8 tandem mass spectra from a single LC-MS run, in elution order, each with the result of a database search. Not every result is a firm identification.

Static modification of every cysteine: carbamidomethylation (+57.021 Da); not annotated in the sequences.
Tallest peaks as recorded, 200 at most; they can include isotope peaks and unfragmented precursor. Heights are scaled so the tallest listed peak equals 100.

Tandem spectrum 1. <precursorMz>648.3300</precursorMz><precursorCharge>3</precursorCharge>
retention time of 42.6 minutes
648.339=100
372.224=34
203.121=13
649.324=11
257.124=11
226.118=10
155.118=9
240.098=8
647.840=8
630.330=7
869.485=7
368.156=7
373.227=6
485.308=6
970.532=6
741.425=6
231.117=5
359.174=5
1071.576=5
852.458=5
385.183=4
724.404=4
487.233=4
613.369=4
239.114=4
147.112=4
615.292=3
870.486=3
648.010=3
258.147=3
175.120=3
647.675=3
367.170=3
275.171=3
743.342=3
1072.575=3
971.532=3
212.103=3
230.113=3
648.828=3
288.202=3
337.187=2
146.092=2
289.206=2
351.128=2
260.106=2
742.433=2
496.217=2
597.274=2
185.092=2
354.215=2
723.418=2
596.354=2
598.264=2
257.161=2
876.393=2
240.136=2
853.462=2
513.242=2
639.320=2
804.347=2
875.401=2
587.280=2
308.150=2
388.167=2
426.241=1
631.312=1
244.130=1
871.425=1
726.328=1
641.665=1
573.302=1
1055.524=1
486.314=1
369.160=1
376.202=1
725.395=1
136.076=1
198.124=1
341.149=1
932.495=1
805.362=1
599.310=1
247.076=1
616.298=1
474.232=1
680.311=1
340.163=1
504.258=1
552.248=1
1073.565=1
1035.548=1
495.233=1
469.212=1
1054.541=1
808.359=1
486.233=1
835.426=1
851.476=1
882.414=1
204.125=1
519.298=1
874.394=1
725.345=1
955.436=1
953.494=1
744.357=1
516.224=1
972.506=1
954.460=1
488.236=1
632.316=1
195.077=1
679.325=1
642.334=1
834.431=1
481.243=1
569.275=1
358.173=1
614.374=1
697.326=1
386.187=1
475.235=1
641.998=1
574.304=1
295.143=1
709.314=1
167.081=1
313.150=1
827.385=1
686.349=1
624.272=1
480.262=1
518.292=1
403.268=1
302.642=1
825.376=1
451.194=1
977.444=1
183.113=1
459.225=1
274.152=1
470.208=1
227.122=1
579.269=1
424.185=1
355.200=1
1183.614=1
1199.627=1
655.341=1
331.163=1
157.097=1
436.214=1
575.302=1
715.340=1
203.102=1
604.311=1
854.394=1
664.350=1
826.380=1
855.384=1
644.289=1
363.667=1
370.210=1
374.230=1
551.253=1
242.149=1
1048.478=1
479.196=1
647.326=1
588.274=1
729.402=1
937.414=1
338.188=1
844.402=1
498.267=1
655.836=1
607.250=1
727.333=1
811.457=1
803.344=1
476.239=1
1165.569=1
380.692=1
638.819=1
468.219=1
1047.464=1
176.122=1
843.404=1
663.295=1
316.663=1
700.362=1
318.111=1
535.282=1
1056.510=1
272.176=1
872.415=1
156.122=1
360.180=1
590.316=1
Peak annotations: 147.112 y(1), 185.092 TT-H2O internal, 198.124 PQ-CO internal, 203.102 TT internal, 203.121 a(2), 204.125 a(2) 13C, 212.103 QT-H2O internal, 226.118 PQ internal, 227.122 PQ internal 13C, 230.113 QT internal, 231.117 b(2), 242.149 QL internal, 257.124 QQ internal, 257.161 y(2)-H2O, 258.147 y(2)-NH3, 260.106 MQ internal, 275.171 y(2), 313.150 QTT-H2O internal, 331.163 QTT internal, 340.163 QQT-H2O internal, 354.215 y(3)-H2O, 355.200 y(3)-NH3, 358.173 QQT internal, 359.174 b(3), 360.180 b(3) 13C, 370.210 QQL internal, 372.224 y(3), 373.227 y(3) 13C, 374.230 y(3) 13C2, 385.183 QQQ internal, 386.187 QQQ internal 13C, 388.167 MQQ internal, 470.208 b(4)-NH3, 485.308 y(4), 486.233 QQQT internal, 486.314 y(4) 13C, 487.233 b(4), 488.236 b(4) 13C, 498.267 QQQL internal, 513.242 QQQQ internal, 516.224 MQQQ internal, 598.264 b(5)-NH3, 613.369 y(5), 614.374 y(5) 13C, 615.292 b(5), 616.298 b(5) 13C, 655.341 y(11)-H2O^2+, 655.836 y(11)-H2O^2+ 13C, 664.350 y(11)^2+, 724.404 y(6)-NH3, 725.345 b(6)-H2O, 726.328 b(6)-NH3, 727.333 b(6)-NH3 13C, 741.425 y(6), 742.433 y(6) 13C, 852.458 y(7)-NH3, 853.462 y(7)-NH3 13C, 869.485 y(7), 870.486 y(7) 13C, 955.436 b(8)-NH3, 970.532 y(8), 971.532 y(8) 13C, 1071.576 y(9), 1072.575 y(9) 13C, 1199.627 y(10)
Rank 1: VMQQQQQTTQQQLPQK isolated at M+1 [medium, 80%]; else VMQQQQQ[+0.9840]TTQQQLPQK [very low, 5%]
The extra dalton could be deamidation or an isotope peak.

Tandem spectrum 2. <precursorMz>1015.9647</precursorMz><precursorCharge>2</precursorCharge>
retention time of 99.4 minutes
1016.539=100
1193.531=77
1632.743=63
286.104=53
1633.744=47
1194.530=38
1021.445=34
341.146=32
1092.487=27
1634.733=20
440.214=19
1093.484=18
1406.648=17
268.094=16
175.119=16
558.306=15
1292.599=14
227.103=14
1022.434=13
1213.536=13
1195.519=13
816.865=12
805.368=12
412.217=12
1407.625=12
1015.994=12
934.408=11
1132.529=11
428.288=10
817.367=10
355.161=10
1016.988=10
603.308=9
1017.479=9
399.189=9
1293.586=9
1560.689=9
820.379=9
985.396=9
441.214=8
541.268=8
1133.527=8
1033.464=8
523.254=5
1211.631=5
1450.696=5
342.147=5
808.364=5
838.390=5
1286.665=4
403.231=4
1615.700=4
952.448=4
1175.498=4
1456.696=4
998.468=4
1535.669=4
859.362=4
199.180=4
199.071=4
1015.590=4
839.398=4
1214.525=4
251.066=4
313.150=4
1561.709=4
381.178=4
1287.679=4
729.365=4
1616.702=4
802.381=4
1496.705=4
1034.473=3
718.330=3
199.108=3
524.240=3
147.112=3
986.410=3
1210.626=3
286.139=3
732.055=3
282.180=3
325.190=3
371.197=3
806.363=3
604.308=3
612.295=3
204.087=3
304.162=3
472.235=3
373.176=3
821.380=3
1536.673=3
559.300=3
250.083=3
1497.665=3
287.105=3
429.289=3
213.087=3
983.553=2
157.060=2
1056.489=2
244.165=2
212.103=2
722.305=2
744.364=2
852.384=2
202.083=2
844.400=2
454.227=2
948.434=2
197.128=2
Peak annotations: 175.119 y(1), 199.108 PE-CO internal, 227.103 PE internal, 268.094 b(2)-H2O, 286.104 b(2), 287.105 b(2) 13C, 304.162 y(2), 325.190 NLP internal, 341.146 PEN internal, 342.147 PEN internal 13C, 371.197 a(3), 381.178 b(3)-H2O, 399.189 b(3), 403.231 y(3), 440.214 PENV internal, 441.214 PENV internal 13C, 454.227 NLPE internal, 603.308 y(5), 604.308 y(5) 13C, 718.330 y(6), 722.305 b(6)-NH3, 805.368 y(7), 808.364 y(15)-NH3^2+, 816.865 y(15)^2+, 817.367 y(15)^2+ 13C, 820.379 b(7)-H2O, 821.380 b(7)-H2O 13C, 838.390 b(7), 839.398 b(7) 13C, 934.408 y(8), 1021.445 y(9), 1092.487 y(10), 1093.484 y(10) 13C, 1175.498 y(11)-H2O, 1193.531 y(11), 1194.530 y(11) 13C, 1292.599 y(12), 1406.648 y(13), 1535.669 y(14), 1536.673 y(14) 13C, 1615.700 y(15)-NH3, 1616.702 y(15)-NH3 13C, 1632.743 y(15), 1633.744 y(15) 13C
Rank 1: [+42.0106]-ENLPENVTASESDAEVER [high, 99%]
Order not fixed by the main ion series: E1-N2, A14-E15

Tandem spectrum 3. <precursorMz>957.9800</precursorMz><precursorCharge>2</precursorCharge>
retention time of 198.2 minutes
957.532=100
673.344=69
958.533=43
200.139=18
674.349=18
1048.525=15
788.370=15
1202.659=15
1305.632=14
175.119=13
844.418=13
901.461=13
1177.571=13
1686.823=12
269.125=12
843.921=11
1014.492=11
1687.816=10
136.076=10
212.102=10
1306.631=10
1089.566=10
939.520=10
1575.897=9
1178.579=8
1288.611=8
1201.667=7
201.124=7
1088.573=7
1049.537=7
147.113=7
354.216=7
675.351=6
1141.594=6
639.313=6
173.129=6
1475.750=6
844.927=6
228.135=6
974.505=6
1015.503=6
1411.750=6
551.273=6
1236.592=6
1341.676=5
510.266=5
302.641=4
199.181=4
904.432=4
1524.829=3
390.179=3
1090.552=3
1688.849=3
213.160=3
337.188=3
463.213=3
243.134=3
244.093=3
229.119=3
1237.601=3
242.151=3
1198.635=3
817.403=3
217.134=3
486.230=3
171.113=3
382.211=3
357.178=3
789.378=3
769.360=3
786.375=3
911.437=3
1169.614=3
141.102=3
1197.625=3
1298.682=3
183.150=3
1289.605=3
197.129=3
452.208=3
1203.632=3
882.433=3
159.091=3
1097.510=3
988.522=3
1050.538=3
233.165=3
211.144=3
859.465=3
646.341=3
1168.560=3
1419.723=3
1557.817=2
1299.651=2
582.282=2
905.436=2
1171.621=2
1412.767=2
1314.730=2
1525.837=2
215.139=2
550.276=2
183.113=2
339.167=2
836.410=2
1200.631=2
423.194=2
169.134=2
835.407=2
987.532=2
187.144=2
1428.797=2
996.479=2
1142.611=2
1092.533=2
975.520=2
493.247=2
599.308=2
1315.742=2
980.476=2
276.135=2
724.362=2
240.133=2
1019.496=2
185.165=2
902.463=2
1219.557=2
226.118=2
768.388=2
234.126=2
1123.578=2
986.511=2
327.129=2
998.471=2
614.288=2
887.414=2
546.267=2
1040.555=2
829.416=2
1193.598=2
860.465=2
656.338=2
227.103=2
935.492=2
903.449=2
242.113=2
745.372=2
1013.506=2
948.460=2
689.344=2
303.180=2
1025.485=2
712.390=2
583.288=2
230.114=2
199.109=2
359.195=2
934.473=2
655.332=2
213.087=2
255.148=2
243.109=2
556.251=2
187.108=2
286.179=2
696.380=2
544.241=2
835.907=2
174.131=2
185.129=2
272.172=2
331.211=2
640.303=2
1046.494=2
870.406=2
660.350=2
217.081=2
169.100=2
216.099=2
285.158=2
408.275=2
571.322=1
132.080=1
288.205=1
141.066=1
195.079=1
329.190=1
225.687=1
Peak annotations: 175.119 y(1), 200.139 a(2), 228.135 b(2), 269.125 PNG internal, 285.158 NGL internal, 303.180 y(2), 382.211 IPNG internal, 463.213 y(3), 510.266 PNGLQ internal, 639.313 PNGLQE internal, 673.344 y(5), 674.349 y(5) 13C, 675.351 y(5) 13C2, 786.375 y(13)-H2O^2+, 788.370 y(6), 789.378 y(6) 13C, 835.407 y(14)-NH3^2+, 835.907 y(14)-NH3^2+ 13C, 836.410 y(14)-NH3^2+ 13C2, 843.921 y(14)^2+, 844.418 y(14)^2+ 13C, 844.927 y(14)^2+ 13C2, 901.461 y(7), 902.463 y(7) 13C, 948.460 p-H2O^2+, 996.479 b(9)-NH3, 1013.506 b(9), 1048.525 y(8), 1049.537 y(8) 13C, 1050.538 y(8) 13C2, 1177.571 y(9), 1178.579 y(9) 13C, 1288.611 y(10)-NH3, 1289.605 y(10)-NH3 13C, 1305.632 y(10), 1306.631 y(10) 13C, 1475.750 y(12), 1686.823 y(14), 1687.816 y(14) 13C
Rank 1: NIPNGLQEFLDPLCQR isolated at M+1 [low, 60%]; else N[+0.9840]IPNGLQEFLDPLCQR [very low, 25%]; else NIPN[+0.9840]GLQEFLDPLCQR [very low, 5%]

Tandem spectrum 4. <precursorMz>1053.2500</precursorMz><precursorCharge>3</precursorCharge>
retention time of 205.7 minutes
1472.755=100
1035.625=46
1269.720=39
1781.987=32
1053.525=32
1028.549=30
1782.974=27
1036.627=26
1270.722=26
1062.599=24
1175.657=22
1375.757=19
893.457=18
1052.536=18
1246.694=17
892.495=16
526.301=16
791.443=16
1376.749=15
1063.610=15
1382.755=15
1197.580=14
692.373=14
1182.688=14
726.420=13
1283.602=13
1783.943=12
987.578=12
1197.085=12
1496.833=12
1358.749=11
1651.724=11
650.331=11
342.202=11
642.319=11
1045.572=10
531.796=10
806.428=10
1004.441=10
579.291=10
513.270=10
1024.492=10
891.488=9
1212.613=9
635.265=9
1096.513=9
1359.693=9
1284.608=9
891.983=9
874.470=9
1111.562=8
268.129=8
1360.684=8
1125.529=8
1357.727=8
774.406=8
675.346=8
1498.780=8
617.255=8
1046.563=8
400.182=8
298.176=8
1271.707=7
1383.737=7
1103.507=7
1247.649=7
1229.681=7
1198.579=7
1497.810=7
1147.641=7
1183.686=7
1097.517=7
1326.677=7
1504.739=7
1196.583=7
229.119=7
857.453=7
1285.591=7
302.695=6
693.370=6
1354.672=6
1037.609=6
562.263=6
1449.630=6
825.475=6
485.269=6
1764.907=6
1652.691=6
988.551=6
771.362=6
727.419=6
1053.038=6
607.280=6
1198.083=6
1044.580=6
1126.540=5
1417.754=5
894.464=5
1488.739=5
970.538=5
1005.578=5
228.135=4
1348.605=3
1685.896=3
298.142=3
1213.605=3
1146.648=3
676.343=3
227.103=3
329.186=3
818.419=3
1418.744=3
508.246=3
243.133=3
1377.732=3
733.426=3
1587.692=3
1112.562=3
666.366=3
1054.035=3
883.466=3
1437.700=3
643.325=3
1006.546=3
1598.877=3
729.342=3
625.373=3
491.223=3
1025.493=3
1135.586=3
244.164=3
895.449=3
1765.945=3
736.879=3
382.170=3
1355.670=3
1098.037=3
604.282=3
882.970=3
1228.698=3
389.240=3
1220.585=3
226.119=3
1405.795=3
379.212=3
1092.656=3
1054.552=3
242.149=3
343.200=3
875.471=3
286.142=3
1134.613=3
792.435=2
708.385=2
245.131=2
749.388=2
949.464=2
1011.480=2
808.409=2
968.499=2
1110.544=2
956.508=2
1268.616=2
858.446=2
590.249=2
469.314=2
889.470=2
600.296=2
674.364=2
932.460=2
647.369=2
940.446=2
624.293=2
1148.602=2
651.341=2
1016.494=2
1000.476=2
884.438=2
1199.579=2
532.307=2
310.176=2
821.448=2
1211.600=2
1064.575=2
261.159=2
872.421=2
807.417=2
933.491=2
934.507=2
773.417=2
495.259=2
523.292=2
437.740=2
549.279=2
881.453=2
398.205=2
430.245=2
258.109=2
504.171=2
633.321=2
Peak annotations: 227.103 EP internal, 228.135 NI internal, 242.149 b(2), 243.133 LE internal, 245.131 FP internal, 268.129 PST-H2O internal, 286.142 PST internal, 298.142 AEP internal, 379.212 b(3), 389.240 y(3), 400.182 PSTN internal, 437.740 b(8)-H2O^2+, 491.223 b(4)-NH3, 508.246 b(4), 513.270 PSTNI internal, 523.292 b(10)-NH3^2+, 526.301 y(4), 531.796 b(10)^2+, 562.263 b(5)-NH3, 579.291 b(5), 600.296 PSTNIS internal, 625.373 y(5), 674.364 b(6)-H2O, 675.346 b(6)-NH3, 676.343 b(6)-NH3 13C, 692.373 b(6), 693.370 b(6) 13C, 726.420 y(6), 727.419 y(6) 13C, 773.417 b(7)-H2O, 774.406 b(7)-NH3, 791.443 b(7), 825.475 y(7), 874.470 b(8)-H2O, 875.471 b(8)-H2O 13C, 882.970 y(16)-NH3^2+, 883.466 y(16)-NH3^2+ 13C, 891.488 y(16)^2+, 891.983 y(16)^2+ 13C, 892.495 b(8), 987.578 b(9)-H2O, 988.551 b(9)-NH3, 1005.578 b(9), 1035.625 y(9), 1036.627 y(9) 13C, 1044.580 b(10)-H2O, 1045.572 b(10)-NH3, 1062.599 b(10), 1063.610 b(10) 13C, 1175.657 b(11), 1182.688 y(10), 1183.686 y(10) 13C, 1228.698 b(12)-H2O, 1229.681 b(12)-NH3, 1246.694 b(12), 1269.720 y(11), 1270.722 y(11) 13C, 1357.727 b(13)-H2O, 1358.749 b(13)-NH3, 1375.757 b(13), 1376.749 b(13) 13C, 1496.833 y(13), 1781.987 y(16)
Rank 1: QLHEAIVTLGLAEPSTNISFPLVTVHLEK isolated at M+1 [fairly high, 90%]
Order not fixed by the main ion series: Q1-L2, P14-T16, N17-I18, P21-L22, L27-K29
Likely interfering peptide: EYDNLPEAFPITLEWGGR/2 at m/z 1054.01, with 604.282 y(5), 635.265 b(5), 818.419 y(7), 1028.549 y(9), 1472.755 y(13)

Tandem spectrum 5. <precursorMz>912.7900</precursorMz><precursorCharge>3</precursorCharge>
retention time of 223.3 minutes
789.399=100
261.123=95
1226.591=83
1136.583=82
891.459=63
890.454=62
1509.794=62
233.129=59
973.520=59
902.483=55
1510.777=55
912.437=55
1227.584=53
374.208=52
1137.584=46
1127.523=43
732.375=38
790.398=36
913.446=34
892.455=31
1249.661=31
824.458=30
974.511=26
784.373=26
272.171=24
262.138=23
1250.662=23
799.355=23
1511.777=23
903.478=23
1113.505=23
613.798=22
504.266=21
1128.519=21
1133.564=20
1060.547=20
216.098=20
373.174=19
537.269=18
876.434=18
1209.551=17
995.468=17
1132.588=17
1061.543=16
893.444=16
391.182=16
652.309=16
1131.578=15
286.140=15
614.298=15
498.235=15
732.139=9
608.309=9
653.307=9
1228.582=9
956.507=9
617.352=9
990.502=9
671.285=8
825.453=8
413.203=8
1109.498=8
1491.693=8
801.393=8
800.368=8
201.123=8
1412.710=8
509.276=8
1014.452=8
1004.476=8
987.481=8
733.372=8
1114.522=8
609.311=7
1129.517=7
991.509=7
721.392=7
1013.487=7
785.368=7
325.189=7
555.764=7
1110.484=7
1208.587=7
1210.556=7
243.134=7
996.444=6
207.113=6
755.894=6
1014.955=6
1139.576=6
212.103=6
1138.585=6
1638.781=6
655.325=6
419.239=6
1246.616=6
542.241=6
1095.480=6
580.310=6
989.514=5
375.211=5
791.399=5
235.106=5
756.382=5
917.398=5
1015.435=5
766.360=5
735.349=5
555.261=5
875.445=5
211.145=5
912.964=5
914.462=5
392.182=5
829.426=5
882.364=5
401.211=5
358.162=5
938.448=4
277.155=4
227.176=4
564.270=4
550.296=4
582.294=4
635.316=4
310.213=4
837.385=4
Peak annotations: 201.123 VT internal, 207.113 YA-CO internal, 211.145 b(2), 216.098 TN internal, 227.176 IL internal, 233.129 PY-CO internal, 235.106 YA internal, 243.134 LE internal, 261.123 PY internal, 262.138 y(2), 277.155 YI internal, 286.140 IGD internal, 310.213 b(3), 358.162 LED internal, 373.174 y(3)-H2O, 374.208 PYI internal, 375.211 PYI internal 13C, 391.182 y(3), 392.182 y(3) 13C, 413.203 PVTD internal, 504.266 y(4), 537.269 PYIY internal, 608.309 PYIYA internal, 609.311 PYIYA internal 13C, 617.352 y(5), 655.325 b(6), 671.285 PVTDEE internal, 721.392 PYIYAI internal, 732.375 y(6), 756.382 a(7), 766.360 b(7)-H2O, 784.373 b(7), 789.399 y(7), 790.398 y(7) 13C, 791.399 y(7) 13C2, 902.483 y(8), 973.520 y(9), 995.468 b(9)-H2O, 996.444 b(9)-NH3, 1013.487 b(9), 1110.484 b(10)-NH3, 1127.523 b(10), 1128.519 b(10) 13C, 1129.517 b(10) 13C2, 1136.583 y(10), 1137.584 y(10) 13C, 1138.585 y(10) 13C2, 1208.587 b(11)-H2O, 1209.551 b(11)-NH3, 1210.556 b(11)-NH3 13C, 1226.591 b(11), 1227.584 b(11) 13C, 1228.582 b(11) 13C2, 1249.661 y(11), 1250.662 y(11) 13C, 1509.794 y(13)
Rank 1: IPVTDEEQTNVPYIYAIGDILEDK isolated at M+1 [fairly high, 90%]
Order not fixed by the main ion series: I1-P2, T4-E6, Q8-T9, P12-Y13, D23-K24

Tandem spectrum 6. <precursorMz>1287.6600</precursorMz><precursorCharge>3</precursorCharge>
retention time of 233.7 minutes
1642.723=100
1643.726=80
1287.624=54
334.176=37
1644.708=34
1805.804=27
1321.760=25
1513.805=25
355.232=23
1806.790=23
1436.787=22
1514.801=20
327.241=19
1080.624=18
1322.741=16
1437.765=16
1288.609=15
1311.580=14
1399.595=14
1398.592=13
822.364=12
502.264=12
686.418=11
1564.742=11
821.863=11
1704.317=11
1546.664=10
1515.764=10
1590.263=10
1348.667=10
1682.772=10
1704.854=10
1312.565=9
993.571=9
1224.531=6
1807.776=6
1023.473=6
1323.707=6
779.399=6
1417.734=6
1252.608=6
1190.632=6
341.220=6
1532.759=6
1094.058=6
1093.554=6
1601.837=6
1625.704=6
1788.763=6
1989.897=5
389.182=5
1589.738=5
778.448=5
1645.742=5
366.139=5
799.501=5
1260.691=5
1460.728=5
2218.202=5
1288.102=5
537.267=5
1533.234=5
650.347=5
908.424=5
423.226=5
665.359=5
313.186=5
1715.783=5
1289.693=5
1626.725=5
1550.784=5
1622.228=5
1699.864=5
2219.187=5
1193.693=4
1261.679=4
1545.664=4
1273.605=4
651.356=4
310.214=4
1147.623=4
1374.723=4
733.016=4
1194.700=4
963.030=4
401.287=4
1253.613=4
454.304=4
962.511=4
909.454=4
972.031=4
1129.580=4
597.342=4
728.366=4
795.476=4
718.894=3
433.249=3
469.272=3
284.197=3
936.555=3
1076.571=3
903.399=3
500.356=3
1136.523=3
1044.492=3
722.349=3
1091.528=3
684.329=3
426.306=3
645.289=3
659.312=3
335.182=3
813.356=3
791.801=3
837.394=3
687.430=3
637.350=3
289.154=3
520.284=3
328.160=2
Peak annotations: 313.186 VVN internal, 327.241 a(4), 328.160 VNN internal, 341.220 QVL internal, 355.232 b(4), 423.226 y(3), 426.306 a(5), 454.304 b(5), 537.267 y(4), 650.347 y(5), 651.356 y(5) 13C, 665.359 b(7)-NH3, 778.448 b(8)-NH3, 779.399 y(6), 795.476 b(8), 813.356 y(14)-NH3^2+, 821.863 y(14)^2+, 822.364 y(14)^2+ 13C, 903.399 y(15)^2+, 908.424 y(7), 963.030 b(19)-NH3^2+, 1023.473 y(8), 1224.531 y(10), 1311.580 y(11), 1398.592 y(12), 1399.595 y(12) 13C, 1532.759 b(29)-NH3^2+, 1533.234 y(27)^2+, 1545.664 y(13), 1546.664 y(13) 13C, 1625.704 y(14)-NH3, 1642.723 y(14), 1643.726 y(14) 13C, 1788.763 y(15)-NH3, 1805.804 y(15), 1989.897 y(17), 2218.202 b(21), 2219.187 b(21) 13C
Rank 1: LAAVVNNLNTGQVLHVVQALYPFSSSNDEELNFEK isolated at M+1 [very low, 30%]; else LAAVVNNLN[+0.9840]TGQVLHVVQALYPFSSSNDEELNFEK [very low, 20%]; else LAAVVNNLNTGQVLHVVQ[+0.9840]ALYPFSSSNDEELNFEK [very low, 15%]; else LAAVVNNLNTGQ[+0.9840]VLHVVQALYPFSSSNDEELNFEK [very low, 15%]

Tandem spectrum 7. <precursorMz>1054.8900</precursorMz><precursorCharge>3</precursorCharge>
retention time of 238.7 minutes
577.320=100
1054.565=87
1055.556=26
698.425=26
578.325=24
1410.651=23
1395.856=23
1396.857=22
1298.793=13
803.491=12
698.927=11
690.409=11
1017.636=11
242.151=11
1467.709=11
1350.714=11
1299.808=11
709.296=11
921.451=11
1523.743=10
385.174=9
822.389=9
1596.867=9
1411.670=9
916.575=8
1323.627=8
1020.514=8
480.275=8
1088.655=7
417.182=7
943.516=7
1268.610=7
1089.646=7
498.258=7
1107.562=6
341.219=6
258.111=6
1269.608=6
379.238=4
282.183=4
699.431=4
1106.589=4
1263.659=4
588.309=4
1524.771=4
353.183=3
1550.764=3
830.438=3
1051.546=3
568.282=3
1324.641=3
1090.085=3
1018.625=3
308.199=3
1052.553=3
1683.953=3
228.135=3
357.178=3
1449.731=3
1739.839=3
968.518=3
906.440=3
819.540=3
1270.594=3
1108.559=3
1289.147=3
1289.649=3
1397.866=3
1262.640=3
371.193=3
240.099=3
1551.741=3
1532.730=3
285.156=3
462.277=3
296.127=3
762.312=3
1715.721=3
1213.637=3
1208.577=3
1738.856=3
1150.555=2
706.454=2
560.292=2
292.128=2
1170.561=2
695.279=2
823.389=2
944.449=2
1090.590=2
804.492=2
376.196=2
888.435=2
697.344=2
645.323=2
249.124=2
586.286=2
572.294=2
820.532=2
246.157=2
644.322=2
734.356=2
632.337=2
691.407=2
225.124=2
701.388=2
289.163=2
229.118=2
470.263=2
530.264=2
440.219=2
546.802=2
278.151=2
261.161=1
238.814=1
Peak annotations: 240.099 QE-H2O internal, 246.157 y(2), 249.124 FT internal, 258.111 QE internal, 261.161 LF internal, 282.183 PAL internal, 289.163 y(5)^2+, 296.127 b(3)-H2O, 308.199 PPL internal, 353.183 QEL-H2O internal, 357.178 a(4), 371.193 QEL internal, 379.238 PPLA internal, 385.174 b(4), 470.263 a(5), 480.275 y(4), 498.258 b(5), 560.292 y(5)-NH3, 577.320 y(5), 578.325 y(5) 13C, 645.323 b(6), 690.409 y(6), 691.407 y(6) 13C, 698.425 y(13)^2+, 698.927 y(13)^2+ 13C, 699.431 y(13)^2+ 13C2, 803.491 y(7), 804.492 y(7) 13C, 888.435 b(8)-H2O, 906.440 b(8), 916.575 y(8), 1017.636 y(9), 1054.565 p^3+, 1088.655 y(10), 1298.793 y(12), 1395.856 y(13), 1396.857 y(13) 13C, 1397.866 y(13) 13C2, 1449.731 b(27)-H2O^2+, 1683.953 y(16)
Rank 1: DTPALFNFTTQELSSNPPLATILIPPHAR isolated at M+1 [medium, 70%]; else DTPALFNFTTQ[+0.9840]ELSSNPPLATILIPPHAR [very low, 15%]; else DTPALFNFTTQELSSN[+0.9840]PPLATILIPPHAR [very low, 5%]

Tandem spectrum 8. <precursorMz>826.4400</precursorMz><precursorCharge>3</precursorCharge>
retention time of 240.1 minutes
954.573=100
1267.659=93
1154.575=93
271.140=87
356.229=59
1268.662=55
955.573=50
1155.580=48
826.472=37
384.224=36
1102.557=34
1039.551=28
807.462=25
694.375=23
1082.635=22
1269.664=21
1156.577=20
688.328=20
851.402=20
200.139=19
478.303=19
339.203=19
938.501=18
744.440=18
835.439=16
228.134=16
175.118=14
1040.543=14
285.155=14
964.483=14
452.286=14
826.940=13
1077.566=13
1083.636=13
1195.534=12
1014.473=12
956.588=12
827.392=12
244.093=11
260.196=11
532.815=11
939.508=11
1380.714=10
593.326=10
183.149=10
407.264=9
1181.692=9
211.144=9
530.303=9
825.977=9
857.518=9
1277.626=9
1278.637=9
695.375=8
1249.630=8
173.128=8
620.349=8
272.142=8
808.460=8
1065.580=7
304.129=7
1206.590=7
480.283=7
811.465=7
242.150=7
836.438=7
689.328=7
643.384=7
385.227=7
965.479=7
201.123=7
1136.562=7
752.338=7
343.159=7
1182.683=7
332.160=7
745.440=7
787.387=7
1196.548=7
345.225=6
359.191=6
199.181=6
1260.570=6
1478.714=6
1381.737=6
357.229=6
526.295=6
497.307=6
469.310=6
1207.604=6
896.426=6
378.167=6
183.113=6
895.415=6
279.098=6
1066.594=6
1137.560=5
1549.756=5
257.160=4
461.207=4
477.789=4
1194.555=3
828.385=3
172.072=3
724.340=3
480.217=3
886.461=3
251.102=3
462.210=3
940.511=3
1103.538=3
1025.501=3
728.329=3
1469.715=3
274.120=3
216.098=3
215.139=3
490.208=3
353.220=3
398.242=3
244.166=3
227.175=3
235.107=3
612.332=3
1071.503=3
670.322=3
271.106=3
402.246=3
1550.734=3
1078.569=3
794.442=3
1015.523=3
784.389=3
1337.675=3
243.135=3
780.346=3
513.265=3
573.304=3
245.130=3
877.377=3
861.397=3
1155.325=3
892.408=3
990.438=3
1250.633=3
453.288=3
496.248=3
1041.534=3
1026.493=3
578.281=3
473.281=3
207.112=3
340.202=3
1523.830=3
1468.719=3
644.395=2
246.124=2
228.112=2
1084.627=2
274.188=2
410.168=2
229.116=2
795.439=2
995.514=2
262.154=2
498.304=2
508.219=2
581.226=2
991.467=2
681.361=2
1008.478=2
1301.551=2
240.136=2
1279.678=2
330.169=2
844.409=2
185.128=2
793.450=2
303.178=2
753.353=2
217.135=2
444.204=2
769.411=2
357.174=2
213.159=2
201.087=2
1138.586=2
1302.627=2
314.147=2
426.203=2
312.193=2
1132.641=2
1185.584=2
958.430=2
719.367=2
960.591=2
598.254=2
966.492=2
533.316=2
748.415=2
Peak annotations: 260.196 y(2), 271.140 VGN internal, 272.142 VGN internal 13C, 285.155 GNI internal, 384.224 VGNI internal, 385.227 VGNI internal 13C, 398.242 GNII internal, 407.264 y(3), 461.207 IDTM internal, 478.303 y(4), 593.326 y(5), 694.375 y(6), 695.375 y(6) 13C, 807.462 y(7), 808.460 y(7) 13C, 938.501 y(8), 939.508 y(8) 13C, 940.511 y(8) 13C2, 1039.551 y(9), 1136.562 y(10)-H2O, 1137.560 y(10)-H2O 13C, 1154.575 y(10), 1155.580 y(10) 13C, 1156.577 y(10) 13C2, 1267.659 y(11), 1268.662 y(11) 13C, 1269.664 y(11) 13C2
Rank 1: [+43.0058]-RAYQHKVGNIIDTMITDAFLK [high, 98%]
Order not fixed by the main ion series: R1-I10, L20-K21

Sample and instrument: The sample was sourced from Homo sapiens. Recorded for this sample: strain: OVISE; material: cultured cells; genotype: ARID1A mutant with tet-inducible wild-type ARID1A; treatment: vehicle (DMSO); time: 96 h; medium: RPMI 1640 with 10% fetal calf serum. Protease for the digest: trypsin. Fragmentation used: HCD.